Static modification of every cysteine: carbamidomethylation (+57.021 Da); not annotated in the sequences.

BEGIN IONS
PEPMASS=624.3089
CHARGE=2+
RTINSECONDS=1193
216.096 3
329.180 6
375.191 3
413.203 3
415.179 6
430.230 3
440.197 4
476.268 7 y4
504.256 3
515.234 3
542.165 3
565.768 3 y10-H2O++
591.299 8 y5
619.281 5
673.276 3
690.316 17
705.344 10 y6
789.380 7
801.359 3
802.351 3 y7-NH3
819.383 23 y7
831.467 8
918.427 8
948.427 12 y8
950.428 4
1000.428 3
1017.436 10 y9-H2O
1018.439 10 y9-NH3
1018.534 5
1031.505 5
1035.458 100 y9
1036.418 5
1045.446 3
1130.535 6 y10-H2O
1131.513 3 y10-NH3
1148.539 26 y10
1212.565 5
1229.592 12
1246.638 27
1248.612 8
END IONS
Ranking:
1) VLSENNDSLEK - 99%
Modifications: none | Intensity explained: 58% | Protein's organism: Caulobacter vibrioides | Residues whose order the peaks leave open: S8-K11

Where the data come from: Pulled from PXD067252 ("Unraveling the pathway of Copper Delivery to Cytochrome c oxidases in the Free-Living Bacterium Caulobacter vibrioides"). The sample comes from Caulobacter vibrioides NA1000. Sample conditions: strain: NA1000; material: whole cells. Protease used: trypsin. The data come from timsTOF Pro.